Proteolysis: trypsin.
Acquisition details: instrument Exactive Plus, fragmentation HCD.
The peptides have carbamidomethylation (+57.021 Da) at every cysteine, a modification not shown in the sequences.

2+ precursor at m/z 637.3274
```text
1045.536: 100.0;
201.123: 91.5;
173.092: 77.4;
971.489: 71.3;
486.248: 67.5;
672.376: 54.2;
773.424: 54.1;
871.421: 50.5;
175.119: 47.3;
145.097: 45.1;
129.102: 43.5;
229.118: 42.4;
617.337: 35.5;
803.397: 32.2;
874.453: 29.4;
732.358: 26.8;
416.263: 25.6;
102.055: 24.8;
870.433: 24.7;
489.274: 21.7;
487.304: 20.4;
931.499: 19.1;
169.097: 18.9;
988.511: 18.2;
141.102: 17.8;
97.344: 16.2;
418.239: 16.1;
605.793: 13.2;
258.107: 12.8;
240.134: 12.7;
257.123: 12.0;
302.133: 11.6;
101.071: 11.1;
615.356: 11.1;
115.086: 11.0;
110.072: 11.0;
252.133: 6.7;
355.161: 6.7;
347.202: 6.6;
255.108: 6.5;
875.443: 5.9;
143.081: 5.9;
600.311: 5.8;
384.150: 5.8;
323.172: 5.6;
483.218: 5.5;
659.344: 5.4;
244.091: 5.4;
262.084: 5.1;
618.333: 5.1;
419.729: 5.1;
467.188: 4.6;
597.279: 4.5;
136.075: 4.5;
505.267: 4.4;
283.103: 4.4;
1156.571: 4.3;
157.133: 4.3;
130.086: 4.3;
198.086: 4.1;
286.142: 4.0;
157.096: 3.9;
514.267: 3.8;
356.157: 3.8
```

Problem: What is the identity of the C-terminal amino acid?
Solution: Arginine, i.e. R.

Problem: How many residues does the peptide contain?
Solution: A total of 14 residues.

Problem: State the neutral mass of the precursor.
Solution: Neutral mass = 2 × (m/z − 1.00728) = 1272.640 Da.

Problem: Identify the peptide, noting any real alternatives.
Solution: VEGGGTTGQAGAIR (secure, 99%)

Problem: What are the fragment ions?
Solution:
y_1 175.12
y_4 416.26
y_5 487.30
y_6 615.36
y_7 672.38
y_8 773.42
y_10 931.50
y_11 988.51
y_12 1045.54
b_2 229.12
b_3 286.14
y_11-17 971.49
y_11-17^2 486.25
y_12-18^2 514.27
y_13-18 1156.57
b_6-18 483.22
a_2 201.12
EGG internal 244.09
GQA internal 257.12
imm(Q) 101.07
imm(E) 102.06
Likely interfering peptide: TAEPAADQAAATR [z=2] - b_2 173.09, b_3 302.13, y_3 347.20, y_4 418.24, y_5 489.27, y_6 617.34, y_7 732.36, y_8 803.40